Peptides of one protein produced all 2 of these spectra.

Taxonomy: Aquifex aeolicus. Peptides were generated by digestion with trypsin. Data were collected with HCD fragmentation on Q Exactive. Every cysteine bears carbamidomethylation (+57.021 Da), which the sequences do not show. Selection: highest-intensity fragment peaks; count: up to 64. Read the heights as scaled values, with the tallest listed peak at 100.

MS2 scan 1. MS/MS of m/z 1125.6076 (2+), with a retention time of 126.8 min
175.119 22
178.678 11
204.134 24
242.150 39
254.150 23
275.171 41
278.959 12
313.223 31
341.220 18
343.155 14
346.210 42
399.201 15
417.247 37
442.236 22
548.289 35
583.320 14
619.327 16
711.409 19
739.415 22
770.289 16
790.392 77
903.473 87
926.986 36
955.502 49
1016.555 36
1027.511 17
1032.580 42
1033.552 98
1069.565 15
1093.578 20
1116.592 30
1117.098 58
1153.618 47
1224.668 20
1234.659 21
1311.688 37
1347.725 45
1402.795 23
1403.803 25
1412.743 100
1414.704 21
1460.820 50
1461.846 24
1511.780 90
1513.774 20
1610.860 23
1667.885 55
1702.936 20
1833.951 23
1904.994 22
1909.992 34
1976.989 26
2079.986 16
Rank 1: IAGVGGQGVVTSAHIIGNAMAAAGK
How sure: 0.99
Assignments: 204.13 y2, 242.15 b3, 275.17 y3, 313.22 a4, 341.22 b4, 346.21 y4, 417.25 y5, 548.29 y6, 583.32 b7, 619.33 y7, 739.42 b9, 790.39 y9, 903.47 y10, 926.99 y20++, 955.50 y21++, 1016.56 y11, 1033.55 y23++, 1116.59 prec-H2O++, 1117.10 prec-NH3++, 1153.62 y12, 1224.67 y13, 1234.66 b14, 1311.69 y14, 1347.73 b15, 1412.74 y15, 1460.82 b16, 1511.78 y16, 1610.86 y17, 1667.89 y18, 1702.94 b19, 1833.95 b20, 1904.99 b21, 1909.99 y21

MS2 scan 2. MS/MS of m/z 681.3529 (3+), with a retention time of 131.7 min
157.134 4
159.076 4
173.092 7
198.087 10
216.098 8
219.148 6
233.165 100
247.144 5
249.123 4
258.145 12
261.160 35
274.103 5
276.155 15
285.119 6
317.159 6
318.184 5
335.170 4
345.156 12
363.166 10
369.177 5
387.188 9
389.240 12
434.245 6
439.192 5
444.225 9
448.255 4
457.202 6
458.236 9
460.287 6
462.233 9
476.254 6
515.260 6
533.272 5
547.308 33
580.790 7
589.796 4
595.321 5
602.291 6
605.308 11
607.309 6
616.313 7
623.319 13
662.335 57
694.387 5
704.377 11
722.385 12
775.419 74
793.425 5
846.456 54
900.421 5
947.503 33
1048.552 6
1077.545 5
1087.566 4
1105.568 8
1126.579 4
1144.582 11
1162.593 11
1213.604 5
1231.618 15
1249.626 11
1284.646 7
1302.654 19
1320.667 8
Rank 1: FLGGTFVASGGTTALDSAIEK
How sure: 0.99
Assignments: 159.08 internal GT, 173.09 internal TA, 198.09 internal GGT-H2O, 216.10 internal GGT, 219.15 internal FV-CO, 233.17 a2, 247.14 internal FV, 249.12 internal TF, 258.15 y2-H2O, 261.16 b2, 274.10 internal DSA, 276.16 y2, 318.18 b3, 363.17 internal GGTF, 387.19 internal ALDS, 389.24 y3, 448.26 a5, 458.24 b5-H2O, 476.25 b5, 547.31 y5, 595.32 a6, 605.31 b6-H2O, 616.31 y13-H2O++, 623.32 b6, 662.34 y6, 694.39 a7, 704.38 b7-H2O, 722.39 b7, 775.42 y7, 793.43 b8, 846.46 y8, 947.50 y9, 1048.55 y10, 1077.55 b12-H2O, 1087.57 y11-H2O, 1105.57 y11, 1144.58 y12-H2O, 1162.59 y12, 1231.62 y13-H2O, 1249.63 y13, 1302.65 y14-H2O, 1320.67 y14

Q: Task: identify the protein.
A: Ferredoxin oxidoreductase gamma subunit (forG2, O67231).

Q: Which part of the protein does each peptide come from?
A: IAGVGGQGVVTSAHIIGNAMAAAGK (8-32), FLGGTFVASGGTTALDSAIEK (171-191).

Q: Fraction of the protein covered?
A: Of the 230 residues in the protein, the peptides cover 46, or 20%.